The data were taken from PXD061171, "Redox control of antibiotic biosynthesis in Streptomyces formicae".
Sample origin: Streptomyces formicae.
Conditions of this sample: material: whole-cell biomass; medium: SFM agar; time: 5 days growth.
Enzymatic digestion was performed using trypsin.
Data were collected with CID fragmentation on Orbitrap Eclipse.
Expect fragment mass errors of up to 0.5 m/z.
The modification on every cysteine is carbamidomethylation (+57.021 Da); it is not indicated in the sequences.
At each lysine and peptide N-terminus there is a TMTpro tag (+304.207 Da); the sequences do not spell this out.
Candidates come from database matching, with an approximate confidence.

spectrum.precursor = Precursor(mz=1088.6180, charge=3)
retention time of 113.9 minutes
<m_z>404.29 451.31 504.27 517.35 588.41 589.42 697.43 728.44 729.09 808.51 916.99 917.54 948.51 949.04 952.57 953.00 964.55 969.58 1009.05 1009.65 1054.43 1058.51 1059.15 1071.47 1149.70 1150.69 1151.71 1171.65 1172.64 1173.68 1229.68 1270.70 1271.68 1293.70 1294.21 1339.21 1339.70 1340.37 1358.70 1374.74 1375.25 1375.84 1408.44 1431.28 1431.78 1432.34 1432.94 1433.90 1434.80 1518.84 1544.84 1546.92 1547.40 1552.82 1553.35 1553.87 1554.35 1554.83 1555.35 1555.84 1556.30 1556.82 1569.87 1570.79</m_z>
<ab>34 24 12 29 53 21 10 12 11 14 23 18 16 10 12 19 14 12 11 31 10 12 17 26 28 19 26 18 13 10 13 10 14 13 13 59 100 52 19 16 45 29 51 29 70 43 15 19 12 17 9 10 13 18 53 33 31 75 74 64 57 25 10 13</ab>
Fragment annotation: b1+ (404.29) | y1+ (451.31) | b2+ (517.35) | b3+ (588.41) | b3+ isotope (589.42) | y4+ (808.51) | b15++ (916.99) | y15++ (948.51) | y6+ (964.55) | b7+ (969.58) | b17++ (1009.05) | y8+ (1149.70) | b23++ (1293.70) | y23++ (1339.21) | y24++ (1374.74) | y25++ (1431.28) | y12-NH3+ (1552.82) | y12+ (1569.87)
Call: VIAPANVDLGDVLIDALVANGVEEVK plus a sodium ion in place of a proton (+21.982 Da), site not determined
ID confidence: toss-up, 40%
Measured neutral mass: 3262.832 Da